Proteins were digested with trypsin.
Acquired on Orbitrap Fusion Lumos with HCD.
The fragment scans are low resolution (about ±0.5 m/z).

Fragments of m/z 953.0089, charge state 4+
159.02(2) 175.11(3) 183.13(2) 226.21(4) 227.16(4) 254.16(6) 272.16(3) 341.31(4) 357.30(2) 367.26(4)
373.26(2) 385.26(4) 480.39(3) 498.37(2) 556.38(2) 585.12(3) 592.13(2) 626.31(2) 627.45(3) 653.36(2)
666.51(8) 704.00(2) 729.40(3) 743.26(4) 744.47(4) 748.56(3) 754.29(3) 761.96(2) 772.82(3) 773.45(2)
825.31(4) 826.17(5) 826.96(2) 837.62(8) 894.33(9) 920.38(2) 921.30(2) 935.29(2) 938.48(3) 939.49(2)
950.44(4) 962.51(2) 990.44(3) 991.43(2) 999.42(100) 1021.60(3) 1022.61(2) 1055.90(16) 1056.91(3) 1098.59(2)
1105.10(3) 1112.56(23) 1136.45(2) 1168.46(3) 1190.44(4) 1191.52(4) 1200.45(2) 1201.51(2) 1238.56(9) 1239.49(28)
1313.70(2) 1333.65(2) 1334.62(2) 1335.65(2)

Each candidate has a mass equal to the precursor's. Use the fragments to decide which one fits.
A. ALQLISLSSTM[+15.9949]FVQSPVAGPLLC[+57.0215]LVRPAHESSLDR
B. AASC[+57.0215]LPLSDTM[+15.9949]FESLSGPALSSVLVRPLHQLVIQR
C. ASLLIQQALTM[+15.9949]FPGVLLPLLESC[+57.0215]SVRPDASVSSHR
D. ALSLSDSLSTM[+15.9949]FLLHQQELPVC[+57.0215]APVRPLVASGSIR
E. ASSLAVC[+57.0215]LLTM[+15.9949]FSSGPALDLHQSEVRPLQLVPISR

Answer: C, ASLLIQQALTM[+15.9949]FPGVLLPLLESC[+57.0215]SVRPDASVSSHR. Series b and y, matched ions: 7 for A, 3 for B, 26 for C, 5 for D and 7 for E.

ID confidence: 99%
Ion assignments:
| m/z | ion |
|---|---|
| 175.11 | y1 |
| 585.12 | y5 |
| 743.26 | y7 |
| 837.62 | y15++ |
| 894.33 | y16++ |
| 950.44 | y17++ |
| 999.42 | y18++ |
| 666.51 | y18+++ |
| 1112.56 | y20++ |
| 1238.56 | y23++ |
| 159.02 | b2 |
| 272.16 | b3 |
| 385.26 | b4 |
| 498.37 | b5 |
| 626.31 | b6 |
| 754.29 | b7 |
| 825.31 | b8 |
| 938.48 | b9 |
| 1333.65 | b12 |
| 920.38 | b9-H2O |
| 1021.60 | b10-H2O |
| 1055.90 | y19++ or y29-H2O+++ |
| 939.49 | b9 isotope |
| 1022.61 | b10-H2O isotope |